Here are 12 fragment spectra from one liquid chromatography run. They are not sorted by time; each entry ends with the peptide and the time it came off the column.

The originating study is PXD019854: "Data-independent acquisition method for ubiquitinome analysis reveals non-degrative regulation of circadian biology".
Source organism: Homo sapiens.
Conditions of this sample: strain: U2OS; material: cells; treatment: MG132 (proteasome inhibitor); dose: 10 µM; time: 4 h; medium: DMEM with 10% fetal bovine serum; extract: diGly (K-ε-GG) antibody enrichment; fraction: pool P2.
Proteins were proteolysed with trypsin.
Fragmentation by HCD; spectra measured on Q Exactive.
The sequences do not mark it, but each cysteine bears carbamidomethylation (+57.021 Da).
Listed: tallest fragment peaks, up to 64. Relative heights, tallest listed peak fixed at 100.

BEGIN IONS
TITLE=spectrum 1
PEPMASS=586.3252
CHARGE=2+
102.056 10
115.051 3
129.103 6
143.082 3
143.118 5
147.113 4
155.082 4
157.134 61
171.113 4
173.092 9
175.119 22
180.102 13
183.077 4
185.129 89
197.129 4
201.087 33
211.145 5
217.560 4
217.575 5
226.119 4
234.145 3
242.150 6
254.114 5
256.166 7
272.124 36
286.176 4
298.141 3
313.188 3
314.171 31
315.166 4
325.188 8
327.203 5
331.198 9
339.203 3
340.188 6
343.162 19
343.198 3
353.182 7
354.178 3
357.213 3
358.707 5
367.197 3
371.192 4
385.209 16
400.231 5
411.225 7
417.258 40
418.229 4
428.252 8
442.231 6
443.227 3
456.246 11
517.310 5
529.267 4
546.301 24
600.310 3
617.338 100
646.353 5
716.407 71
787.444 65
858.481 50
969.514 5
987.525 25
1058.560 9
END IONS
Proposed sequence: LAEAAVAEK(+114.04)R (firm, 99%)
Fragment matches: {"imm. E": 102.056, "internal-AA": 143.082, "internal-AV-CO": 143.118, "a2+": 157.134, "internal-AV": 171.113, "internal-AE-CO": 173.092, "y1+": 175.119, "internal-AE-H2O": 183.077, "b2+": 185.129, "internal-AE": 201.087, "internal-AAV": 242.150, "internal-AEA-H2O": 254.114, "internal-AEA": 272.124, "a3+": 286.176, "internal-AAVA": 313.188, "b3+": 314.171, "internal-AEAA": 343.162, "a4+": 357.213, "y5++": 358.707, "b4-H2O+": 367.197, "internal-EAAV": 371.192, "b4+": 385.209, "y2-NH3+": 400.231, "y2+": 417.258, "a5+": 428.252, "internal-AEK(+114.04)": 443.227, "b5+": 456.246, "y3+": 546.301, "y4-NH3+": 600.310, "y4+": 617.338, "y5+": 716.407, "y6+": 787.444, "y7+": 858.481, "y8-H2O+": 969.514, "y8+": 987.525, "y9+": 1058.560}
tR = 21.9 min

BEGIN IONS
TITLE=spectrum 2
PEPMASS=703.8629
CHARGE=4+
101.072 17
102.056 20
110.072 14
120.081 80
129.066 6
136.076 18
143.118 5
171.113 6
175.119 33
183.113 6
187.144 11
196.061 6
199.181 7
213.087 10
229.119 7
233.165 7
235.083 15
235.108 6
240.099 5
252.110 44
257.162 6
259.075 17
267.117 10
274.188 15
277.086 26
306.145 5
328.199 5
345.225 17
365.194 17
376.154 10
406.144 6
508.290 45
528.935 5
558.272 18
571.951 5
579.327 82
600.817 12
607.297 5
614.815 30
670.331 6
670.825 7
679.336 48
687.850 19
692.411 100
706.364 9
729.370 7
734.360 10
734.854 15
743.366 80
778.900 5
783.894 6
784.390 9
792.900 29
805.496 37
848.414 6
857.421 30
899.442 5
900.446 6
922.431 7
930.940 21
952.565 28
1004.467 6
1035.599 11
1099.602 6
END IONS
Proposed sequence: NHLNQVGHTGGLEQVEM(+15.99)FLLAYAVR (firm, 99%)
Fragment matches: {"imm. Q": 101.072, "imm. E": 102.056, "imm. H": 110.072, "imm. F": 120.081, "imm. Y": 136.076, "internal-GL-CO": 143.118, "internal-GL": 171.113, "y1+": 175.119, "internal-VE": 229.119, "b2-NH3+": 235.083, "internal-AY": 235.108, "b2+": 252.110, "y2-NH3+": 257.162, "internal-EM(+15.99)-H2O": 259.075, "y2+": 274.188, "internal-EM(+15.99)": 277.086, "internal-AYA": 306.145, "y3-NH3+": 328.199, "y3+": 345.225, "b3+": 365.194, "internal-VEM(+15.99)": 376.154, "y4+": 508.290, "b15+++": 528.935, "b11++": 558.272, "b16+++": 571.951, "y5+": 579.327, "b5+": 607.297, "b12++": 614.815, "b13-H2O++": 670.331, "b13-NH3++": 670.825, "b13++": 679.336, "y6+": 692.411, "b6+": 706.364, "b14-H2O++": 734.360, "b14-NH3++": 734.854, "b14++": 743.366, "b15-H2O++": 783.894, "b15-NH3++": 784.390, "b15++": 792.900, "y7+": 805.496, "b16-H2O++": 848.414, "b16++": 857.421, "b8+": 900.446, "b17-NH3++": 922.431, "b17++": 930.940, "y8+": 952.565, "b18++": 1004.467, "y9-CH4SO+": 1035.599, "y9+": 1099.602}
tR = 97.1 min

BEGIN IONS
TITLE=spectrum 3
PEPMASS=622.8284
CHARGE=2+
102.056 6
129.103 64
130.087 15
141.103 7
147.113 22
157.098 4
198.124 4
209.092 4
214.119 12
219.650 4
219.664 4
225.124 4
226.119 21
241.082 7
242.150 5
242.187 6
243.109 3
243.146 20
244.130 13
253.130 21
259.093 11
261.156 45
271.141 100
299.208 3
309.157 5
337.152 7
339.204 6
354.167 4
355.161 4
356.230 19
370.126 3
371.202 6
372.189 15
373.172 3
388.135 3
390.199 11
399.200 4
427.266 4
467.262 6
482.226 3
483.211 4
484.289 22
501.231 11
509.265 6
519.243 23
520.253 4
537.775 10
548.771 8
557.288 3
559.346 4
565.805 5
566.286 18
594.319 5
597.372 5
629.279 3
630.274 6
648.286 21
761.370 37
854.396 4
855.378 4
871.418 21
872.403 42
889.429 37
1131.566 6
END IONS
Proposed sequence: LK(+114.04)QLEEENK (firm, 99%)
Fragment matches: {"imm. E": 102.056, "y1-H2O+": 129.103, "y1-NH3+": 130.087, "y1+": 147.113, "internal-EE-H2O": 241.082, "internal-QL": 242.150, "y2-H2O+": 243.146, "y2-NH3+": 244.130, "internal-EE": 259.093, "y2+": 261.156, "b2-NH3+": 339.204, "b2+": 356.230, "internal-EEE-H2O": 370.126, "internal-K(+114.04)Q": 371.202, "y3-H2O+": 372.189, "y3-NH3+": 373.172, "internal-EEE": 388.135, "y3+": 390.199, "b3-NH3+": 467.262, "b3+": 484.289, "y4-H2O+": 501.231, "y4+": 519.243, "y8++": 566.286, "b4+": 597.372, "y5-H2O+": 630.274, "y5+": 648.286, "y6+": 761.370, "y7-H2O+": 871.418, "y7-NH3+": 872.403, "y7+": 889.429, "y8+": 1131.566}
tR = 17.1 min

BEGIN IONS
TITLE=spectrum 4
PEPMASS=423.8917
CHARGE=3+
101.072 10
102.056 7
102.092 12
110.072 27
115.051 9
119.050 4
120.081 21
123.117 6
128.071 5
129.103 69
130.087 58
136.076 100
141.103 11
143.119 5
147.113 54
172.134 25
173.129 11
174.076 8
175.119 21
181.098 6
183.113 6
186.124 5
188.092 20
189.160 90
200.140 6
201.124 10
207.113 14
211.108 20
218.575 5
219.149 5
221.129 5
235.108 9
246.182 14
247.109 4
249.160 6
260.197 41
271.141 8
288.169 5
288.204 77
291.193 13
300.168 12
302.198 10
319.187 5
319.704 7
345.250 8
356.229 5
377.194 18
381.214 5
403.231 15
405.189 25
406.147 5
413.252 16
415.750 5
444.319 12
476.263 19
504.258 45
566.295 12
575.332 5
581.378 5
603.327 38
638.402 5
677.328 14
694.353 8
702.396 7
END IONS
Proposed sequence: GK(+114.04)IYQYDLR (firm, 99%)
Fragment matches: {"imm. Q": 101.072, "imm. Y": 136.076, "y1+": 175.119, "y2+": 288.204, "b2+": 300.168, "y3+": 403.231, "b3+": 413.252, "y4+": 566.295, "y5-NH3+": 677.328, "y5+": 694.353}
tR = 39.6 min

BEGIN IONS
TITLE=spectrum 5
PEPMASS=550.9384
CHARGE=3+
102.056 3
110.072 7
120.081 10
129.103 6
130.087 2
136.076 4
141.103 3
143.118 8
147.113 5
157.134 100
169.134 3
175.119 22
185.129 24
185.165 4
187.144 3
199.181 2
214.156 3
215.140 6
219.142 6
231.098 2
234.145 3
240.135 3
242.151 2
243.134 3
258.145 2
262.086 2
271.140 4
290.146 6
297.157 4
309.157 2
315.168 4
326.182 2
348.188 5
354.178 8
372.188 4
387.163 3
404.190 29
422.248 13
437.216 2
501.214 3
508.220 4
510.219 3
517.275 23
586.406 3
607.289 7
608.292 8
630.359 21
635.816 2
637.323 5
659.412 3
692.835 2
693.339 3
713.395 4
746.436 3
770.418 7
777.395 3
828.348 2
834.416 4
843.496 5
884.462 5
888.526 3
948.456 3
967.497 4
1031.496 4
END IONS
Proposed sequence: AIEK(+114.04)M(+15.99)NGM(+15.99)LLNDR (firm, 99%)
Fragment matches: {"imm. E": 102.056, "a2+": 157.134, "y1+": 175.119, "b2+": 185.129, "internal-IE-CO": 215.140, "internal-IE": 243.134, "internal-M(+15.99)N": 262.086, "y2+": 290.146, "internal-EK(+114.04)-H2O": 354.178, "internal-EK(+114.04)": 372.188, "y3-NH3+": 387.163, "y3+": 404.190, "y4+": 517.275, "y5+": 630.359, "y6-CH4SO+": 713.395, "y7-CH4SO+": 770.418, "y6+": 777.395, "y7+": 834.416, "y8-CH4SO+": 884.462, "y8+": 948.456, "y9-CH4SO+": 1031.496}
tR = 31.6 min

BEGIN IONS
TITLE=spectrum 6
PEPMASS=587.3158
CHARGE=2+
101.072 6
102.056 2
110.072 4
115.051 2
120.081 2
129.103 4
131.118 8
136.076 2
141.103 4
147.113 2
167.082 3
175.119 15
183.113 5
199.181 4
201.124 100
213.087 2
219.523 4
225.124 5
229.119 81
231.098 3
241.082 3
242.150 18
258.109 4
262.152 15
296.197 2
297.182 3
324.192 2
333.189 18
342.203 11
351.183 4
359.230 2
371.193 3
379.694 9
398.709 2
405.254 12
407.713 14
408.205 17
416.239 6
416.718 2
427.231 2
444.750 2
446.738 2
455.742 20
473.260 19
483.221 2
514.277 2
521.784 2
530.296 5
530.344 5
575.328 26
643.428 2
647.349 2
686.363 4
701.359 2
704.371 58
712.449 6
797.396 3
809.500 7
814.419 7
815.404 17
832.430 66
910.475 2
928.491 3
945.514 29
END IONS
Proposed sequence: DLLQEK(+114.04)ASR (firm, 99%)
Fragment matches: {"imm. Q": 101.072, "imm. E": 102.056, "y1+": 175.119, "a2+": 201.124, "b2+": 229.119, "internal-LQ": 242.150, "internal-QE": 258.109, "y2+": 262.152, "b3-H2O+": 324.192, "y3+": 333.189, "b3+": 342.203, "internal-LQE": 371.193, "y6-H2O++": 407.713, "y6-NH3++": 408.205, "y6++": 416.718, "y7++": 473.260, "y4+": 575.328, "y5-H2O+": 686.363, "y5+": 704.371, "y6-H2O+": 814.419, "y6-NH3+": 815.404, "y6+": 832.430, "y7-NH3+": 928.491, "y7+": 945.514}
tR = 29.8 min

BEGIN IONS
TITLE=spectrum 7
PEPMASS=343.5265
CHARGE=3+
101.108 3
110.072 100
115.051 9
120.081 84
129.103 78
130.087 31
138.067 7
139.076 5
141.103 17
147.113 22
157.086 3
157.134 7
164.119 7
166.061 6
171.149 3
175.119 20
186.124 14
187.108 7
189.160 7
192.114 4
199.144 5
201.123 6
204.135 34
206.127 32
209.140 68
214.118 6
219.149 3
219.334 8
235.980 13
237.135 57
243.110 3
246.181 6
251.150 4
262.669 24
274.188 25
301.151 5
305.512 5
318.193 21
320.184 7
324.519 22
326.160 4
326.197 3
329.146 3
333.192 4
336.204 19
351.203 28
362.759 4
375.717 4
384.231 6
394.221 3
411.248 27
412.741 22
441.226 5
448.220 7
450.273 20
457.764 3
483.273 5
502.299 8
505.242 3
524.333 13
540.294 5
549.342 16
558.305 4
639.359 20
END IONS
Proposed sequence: FK(+114.04)DIHVR (firm, 99%)
Fragment matches: {"imm. H": 110.072, "imm. F": 120.081, "y1+": 175.119, "y3++": 206.127, "y4++": 262.669, "y2+": 274.188, "b4-NH3++": 301.151, "y5++": 320.184, "y3-NH3+": 394.221, "y3+": 411.248, "b3+": 505.242, "y4+": 524.333, "y5+": 639.359}
tR = 22.8 min

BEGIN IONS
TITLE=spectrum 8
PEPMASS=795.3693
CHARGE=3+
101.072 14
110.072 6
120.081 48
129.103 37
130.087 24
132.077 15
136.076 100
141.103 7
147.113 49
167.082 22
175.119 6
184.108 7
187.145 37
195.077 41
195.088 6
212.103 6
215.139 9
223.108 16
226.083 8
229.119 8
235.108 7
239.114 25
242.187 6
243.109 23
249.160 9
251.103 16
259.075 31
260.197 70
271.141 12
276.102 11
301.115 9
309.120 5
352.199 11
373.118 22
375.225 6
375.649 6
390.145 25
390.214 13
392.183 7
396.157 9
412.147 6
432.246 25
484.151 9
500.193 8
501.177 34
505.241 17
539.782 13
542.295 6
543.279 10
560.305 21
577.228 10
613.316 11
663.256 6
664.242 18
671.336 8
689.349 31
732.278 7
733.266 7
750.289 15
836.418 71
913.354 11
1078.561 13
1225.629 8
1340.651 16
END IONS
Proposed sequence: QM(+15.99)NQYSYIDFK(+114.04)FEQGDIK (firm, 99%)
Fragment matches: {"a1+": 101.072, "imm. F": 120.081, "y1-H2O+": 129.103, "y1-NH3+": 130.087, "imm. Y": 136.076, "y1+": 147.113, "b2-CH4SO+": 212.103, "internal-YS-CO": 223.108, "internal-ID": 229.119, "y2-H2O+": 242.187, "internal-NQ": 243.109, "internal-YS": 251.103, "b2-NH3+": 259.075, "y2+": 260.197, "b2+": 276.102, "internal-QGD": 301.115, "b3-NH3+": 373.118, "y3+": 375.225, "b3+": 390.145, "internal-FK(+114.04)": 390.214, "internal-YID": 392.183, "y4+": 432.246, "b4-H2O+": 500.193, "b4-NH3+": 501.177, "internal-DFK(+114.04)": 505.241, "y8++": 539.782, "y5-H2O+": 542.295, "y5-NH3+": 543.279, "y5+": 560.305, "y9++": 613.316, "b5-H2O+": 663.256, "b5-NH3+": 664.242, "y6-H2O+": 671.336, "y6+": 689.349, "b6-H2O+": 750.289, "y7+": 836.418, "b7-H2O+": 913.354, "y8+": 1078.561, "y9+": 1225.629, "y10+": 1340.651}
tR = 73.2 min

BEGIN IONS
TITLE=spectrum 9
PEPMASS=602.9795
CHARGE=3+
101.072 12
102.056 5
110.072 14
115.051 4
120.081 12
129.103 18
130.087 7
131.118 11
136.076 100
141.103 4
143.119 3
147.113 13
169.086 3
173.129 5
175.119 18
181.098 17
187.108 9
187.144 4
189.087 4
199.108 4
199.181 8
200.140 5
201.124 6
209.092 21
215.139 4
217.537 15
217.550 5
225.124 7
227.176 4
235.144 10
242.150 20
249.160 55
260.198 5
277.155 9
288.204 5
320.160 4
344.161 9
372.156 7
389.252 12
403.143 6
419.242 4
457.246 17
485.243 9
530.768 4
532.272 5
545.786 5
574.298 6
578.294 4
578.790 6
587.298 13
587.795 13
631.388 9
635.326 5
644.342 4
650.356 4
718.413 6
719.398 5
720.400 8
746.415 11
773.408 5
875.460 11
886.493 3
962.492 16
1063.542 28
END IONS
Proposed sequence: EPYILQTSEDK(+114.04)TLR (firm, 99%)
Fragment matches: {"imm. Q": 101.072, "a1+": 102.056, "imm. Y": 136.076, "y1+": 175.119, "internal-TL-CO": 187.144, "internal-TS": 189.087, "a2+": 199.108, "internal-IL-CO": 199.181, "b2-H2O+": 209.092, "internal-TL": 215.139, "internal-IL": 227.176, "internal-LQ": 242.150, "internal-YI-CO": 249.160, "internal-YI": 277.155, "y2+": 288.204, "b3-H2O+": 372.156, "y3+": 389.252, "b4-H2O+": 485.243, "y8++": 532.272, "y9-H2O++": 587.298, "y9-NH3++": 587.795, "y4+": 631.388, "y5+": 746.415, "y6+": 875.460, "y7+": 962.492, "y8+": 1063.542}
tR = 57.8 min

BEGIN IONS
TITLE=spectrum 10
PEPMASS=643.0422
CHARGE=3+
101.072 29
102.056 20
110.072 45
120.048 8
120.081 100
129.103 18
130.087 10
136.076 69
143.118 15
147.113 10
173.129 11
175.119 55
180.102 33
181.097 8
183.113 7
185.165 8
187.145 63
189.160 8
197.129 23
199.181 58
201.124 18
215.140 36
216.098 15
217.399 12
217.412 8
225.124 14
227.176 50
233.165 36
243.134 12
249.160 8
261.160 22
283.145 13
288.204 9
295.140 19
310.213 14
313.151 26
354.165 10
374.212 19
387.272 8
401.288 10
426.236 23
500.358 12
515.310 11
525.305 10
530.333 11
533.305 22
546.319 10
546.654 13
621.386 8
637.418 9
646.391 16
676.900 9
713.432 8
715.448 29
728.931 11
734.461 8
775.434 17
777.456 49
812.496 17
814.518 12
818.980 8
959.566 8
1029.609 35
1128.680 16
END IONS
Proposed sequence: LLM(+15.99)PSQLVSQVGKELLR (firm, 99%)
Fragment matches: {"imm. Q": 101.072, "imm. E": 102.056, "y1+": 175.119, "a2+": 199.181, "b2+": 227.176, "y2+": 288.204, "internal-PSQ-H2O": 295.140, "b3-CH4SO+": 310.213, "internal-PSQ": 313.151, "b3+": 374.212, "y3+": 401.288, "internal-PSQL": 426.236, "y9++": 515.310, "internal-PSQLV": 525.305, "y4+": 530.333, "y11++": 621.386, "y12-NH3++": 676.900, "y6+": 715.448, "y13++": 728.931, "y14++": 777.456, "y7+": 814.518, "y9+": 1029.609, "y10+": 1128.680}
tR = 92.3 min

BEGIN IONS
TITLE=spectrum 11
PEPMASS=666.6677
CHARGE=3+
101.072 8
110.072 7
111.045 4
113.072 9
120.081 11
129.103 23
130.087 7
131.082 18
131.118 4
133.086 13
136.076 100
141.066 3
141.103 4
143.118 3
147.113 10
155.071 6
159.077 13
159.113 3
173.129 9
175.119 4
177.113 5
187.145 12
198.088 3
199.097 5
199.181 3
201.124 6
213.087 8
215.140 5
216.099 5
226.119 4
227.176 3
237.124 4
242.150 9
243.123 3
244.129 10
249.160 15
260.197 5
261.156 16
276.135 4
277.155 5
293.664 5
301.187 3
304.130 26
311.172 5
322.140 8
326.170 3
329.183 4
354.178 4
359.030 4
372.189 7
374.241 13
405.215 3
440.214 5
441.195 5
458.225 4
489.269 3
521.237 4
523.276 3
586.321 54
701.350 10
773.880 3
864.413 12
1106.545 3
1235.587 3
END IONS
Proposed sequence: GTYLQSIEK(+114.04)YDPDLNK (firm, 99%)
Fragment matches: {"imm. Q": 101.072, "y1-H2O+": 129.103, "y1-NH3+": 130.087, "y2++": 131.082, "imm. Y": 136.076, "b2-H2O+": 141.066, "y1+": 147.113, "b2+": 159.077, "internal-SI-CO": 173.129, "internal-QS-H2O": 198.088, "internal-SI": 201.124, "internal-DP": 213.087, "internal-QS": 216.099, "internal-LQ": 242.150, "y2-NH3+": 244.129, "internal-YL-CO": 249.160, "y2+": 261.156, "internal-YL": 277.155, "y5++": 293.664, "b3-H2O+": 304.130, "internal-LQS-H2O": 311.172, "b3+": 322.140, "internal-PDL": 326.170, "internal-LQS": 329.183, "internal-EK(+114.04)-H2O": 354.178, "internal-EK(+114.04)": 372.189, "y3+": 374.241, "internal-YLQ": 405.215, "internal-PDLN": 440.214, "internal-QSIE": 458.225, "y4+": 489.269, "internal-K(+114.04)YD": 521.237, "y5+": 586.321, "y6+": 701.350, "y12-NH3++": 773.880, "y7+": 864.413, "y8+": 1106.545, "y9+": 1235.587}
tR = 71.2 min

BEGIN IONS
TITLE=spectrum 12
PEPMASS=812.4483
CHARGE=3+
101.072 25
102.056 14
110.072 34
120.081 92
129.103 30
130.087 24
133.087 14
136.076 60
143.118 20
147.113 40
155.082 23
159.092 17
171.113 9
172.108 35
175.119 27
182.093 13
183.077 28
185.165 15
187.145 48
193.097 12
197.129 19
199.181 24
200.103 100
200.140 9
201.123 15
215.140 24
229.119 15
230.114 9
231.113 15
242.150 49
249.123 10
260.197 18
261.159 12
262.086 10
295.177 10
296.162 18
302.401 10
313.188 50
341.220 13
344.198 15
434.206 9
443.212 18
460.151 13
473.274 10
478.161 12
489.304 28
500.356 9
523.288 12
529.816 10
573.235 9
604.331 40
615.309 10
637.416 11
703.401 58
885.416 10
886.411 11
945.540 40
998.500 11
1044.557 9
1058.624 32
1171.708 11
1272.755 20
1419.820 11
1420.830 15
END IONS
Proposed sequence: QALIDM(+15.99)NTLFTLLK(+114.04)VDTQIK (firm, 99%)
Fragment matches: {"a1+": 101.072, "imm. F": 120.081, "y1-H2O+": 129.103, "y1-NH3+": 130.087, "y1+": 147.113, "a2+": 172.108, "b2-H2O+": 182.093, "b2-NH3+": 183.077, "internal-TL-CO": 187.145, "internal-TL-H2O": 197.129, "b2+": 200.103, "internal-ID-CO": 201.123, "internal-TL": 215.140, "internal-ID": 229.119, "internal-TQ": 230.114, "internal-FT-H2O": 231.113, "internal-QI": 242.150, "internal-FT": 249.123, "y2+": 260.197, "internal-LF": 261.159, "internal-M(+15.99)N": 262.086, "b3-H2O+": 295.177, "b3-NH3+": 296.162, "b3+": 313.188, "y7++": 473.274, "internal-DM(+15.99)NT": 478.161, "y4+": 489.304, "b5-H2O+": 523.288, "y8++": 529.816, "y5+": 604.331, "y6+": 703.401, "b8-H2O+": 885.416, "y7+": 945.540, "b9-H2O+": 998.500, "y8+": 1058.624, "y9+": 1171.708, "y10+": 1272.755, "y11+": 1419.820, "y11+ 13C": 1420.830}
tR = 98.7 min